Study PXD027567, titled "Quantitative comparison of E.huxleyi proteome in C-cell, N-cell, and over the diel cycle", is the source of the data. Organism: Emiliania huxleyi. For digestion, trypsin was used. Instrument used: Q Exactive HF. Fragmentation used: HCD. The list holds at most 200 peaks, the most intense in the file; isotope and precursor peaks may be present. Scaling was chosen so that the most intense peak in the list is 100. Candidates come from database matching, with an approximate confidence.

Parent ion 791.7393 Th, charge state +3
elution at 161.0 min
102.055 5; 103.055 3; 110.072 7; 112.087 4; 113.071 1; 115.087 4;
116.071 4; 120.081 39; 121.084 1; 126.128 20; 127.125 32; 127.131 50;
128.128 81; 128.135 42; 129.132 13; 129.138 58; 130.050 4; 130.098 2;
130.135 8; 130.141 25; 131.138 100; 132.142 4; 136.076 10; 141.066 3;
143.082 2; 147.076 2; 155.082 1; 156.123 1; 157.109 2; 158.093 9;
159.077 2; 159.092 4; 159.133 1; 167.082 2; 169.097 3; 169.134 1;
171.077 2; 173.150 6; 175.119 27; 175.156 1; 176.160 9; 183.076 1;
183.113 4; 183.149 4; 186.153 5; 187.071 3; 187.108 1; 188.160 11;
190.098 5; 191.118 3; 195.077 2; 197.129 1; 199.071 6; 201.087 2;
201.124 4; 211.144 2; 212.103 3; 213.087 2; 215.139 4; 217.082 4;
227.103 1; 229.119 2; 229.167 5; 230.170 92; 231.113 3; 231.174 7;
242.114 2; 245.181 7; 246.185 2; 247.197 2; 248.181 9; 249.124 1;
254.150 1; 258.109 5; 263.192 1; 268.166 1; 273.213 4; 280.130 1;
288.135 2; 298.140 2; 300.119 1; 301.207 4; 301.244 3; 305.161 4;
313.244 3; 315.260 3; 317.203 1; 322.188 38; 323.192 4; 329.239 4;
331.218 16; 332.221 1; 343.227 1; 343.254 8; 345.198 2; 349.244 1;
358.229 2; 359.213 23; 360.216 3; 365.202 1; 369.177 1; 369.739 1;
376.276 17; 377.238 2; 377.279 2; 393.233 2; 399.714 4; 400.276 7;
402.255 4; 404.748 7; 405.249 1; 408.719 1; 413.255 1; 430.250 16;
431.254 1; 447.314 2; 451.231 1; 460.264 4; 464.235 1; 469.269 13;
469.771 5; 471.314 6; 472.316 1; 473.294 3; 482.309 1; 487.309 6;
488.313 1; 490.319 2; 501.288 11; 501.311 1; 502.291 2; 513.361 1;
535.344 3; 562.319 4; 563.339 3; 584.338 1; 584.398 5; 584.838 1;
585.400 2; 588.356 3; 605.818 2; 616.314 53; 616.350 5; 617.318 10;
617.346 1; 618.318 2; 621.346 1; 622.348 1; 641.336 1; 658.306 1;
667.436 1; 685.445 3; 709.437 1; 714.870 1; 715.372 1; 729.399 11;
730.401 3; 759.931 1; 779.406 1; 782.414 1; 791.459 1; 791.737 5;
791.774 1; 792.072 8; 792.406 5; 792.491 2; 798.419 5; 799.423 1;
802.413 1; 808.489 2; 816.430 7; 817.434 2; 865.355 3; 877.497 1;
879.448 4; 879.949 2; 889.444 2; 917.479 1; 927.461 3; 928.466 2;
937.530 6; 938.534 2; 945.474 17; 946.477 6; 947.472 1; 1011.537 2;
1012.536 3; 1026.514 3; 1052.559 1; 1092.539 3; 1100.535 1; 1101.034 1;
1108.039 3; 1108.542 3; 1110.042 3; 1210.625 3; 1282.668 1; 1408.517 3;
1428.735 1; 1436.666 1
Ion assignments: 175.119 = y1 +R; 322.188 = y2 +F; 451.231 = y3 +E; 808.489 = y4 +K[TMT6plex]; 404.748 = y4++; 937.530 = y5 +E; 469.269 = y5++; 1052.559 = y6 +D; 1210.625 = y8 +SA; 605.818 = y8++; 641.336 = y9++ +A; 1428.735 = y10 +F; 714.870 = y10++; 879.448 = y13++ +LSE; 359.213 = b1 +[TMT6plex]-E; 430.250 = b2 +A; 501.288 = b3 +A; 616.314 = b4 +D; 729.399 = b5 +L; 816.430 = b6 +S; 945.474 = b7 +E; 1092.539 = b8 +F; 1436.666 = b12; 1026.514 = b15++ +EK[TMT6plex]E; 157.109 = y1-H2O; 158.093 = y1-NH3; 305.161 = y2-NH3; 460.264 = y5-H2O++; 798.419 = b6-H2O; 927.461 = b7-H2O; 331.218 = a1; 402.255 = a2; 473.294 = a3; 917.479 = a7; 791.737 = p+++; 115.087 = internal-AA-CO; 141.066 = internal-AS-H2O; 143.082 = internal-AA; 159.077 = internal-AS; 183.113 = internal-LS-H2O; 187.071 = internal-AD; 199.071 = internal-SE-H2O; 201.124 = internal-LS; 217.082 = internal-SE; 229.119 = internal-DL; 258.109 = internal-AAD; 487.309 = internal-EK[TMT6plex]; 616.350 = internal-EK[TMT6plex]E; 102.055 = imm E; 112.087 = imm R-NH3; 120.081 = imm F; 230.170 = tag ion; 126.128 = reporter ion; 127.125 = reporter ion; 127.131 = reporter ion; 128.128 = reporter ion; 128.135 = reporter ion; 129.132 = reporter ion; 129.138 = reporter ion; 130.135 = reporter ion; 130.141 = reporter ion; 131.138 = reporter ion; 121.084 = imm F isotope; 132.142 = reporter ion isotope; 231.174 = tag ion isotope; 323.192 = y2 isotope; 332.221 = a1 isotope; 360.216 = b1 isotope; 405.249 = y4++ isotope; 431.254 = b2 isotope; 469.771 = y5++ isotope; 488.313 = internal-EK[TMT6plex] isotope; 502.291 = b3 isotope; 617.318 = b4 isotope; 618.318 = b4 2nd isotope; 715.372 = y10++ isotope; 730.401 = b5 isotope; 792.072 = p+++ isotope; 792.406 = p+++ 2nd isotope; 799.423 = b6-H2O isotope; 817.434 = b6 isotope; 879.949 = y13++ isotope; 928.466 = b7-H2O isotope; 938.534 = y5 isotope; 946.477 = b7 isotope
Peptide matches:
1. [TMT6plex]-EAADLSEFASADEK[TMT6plex]EFR	very high
PTMs: a TMT 6/10/11-plex tag on the N-terminus and a TMT 6/10/11-plex tag on K14
Error: +2.5 ppm
Cleavages seen: 15 of 16
Taxon: Emiliania huxleyi
Measured neutral mass: 2372.196 Da
Order not fixed by the main ion series: S10-A11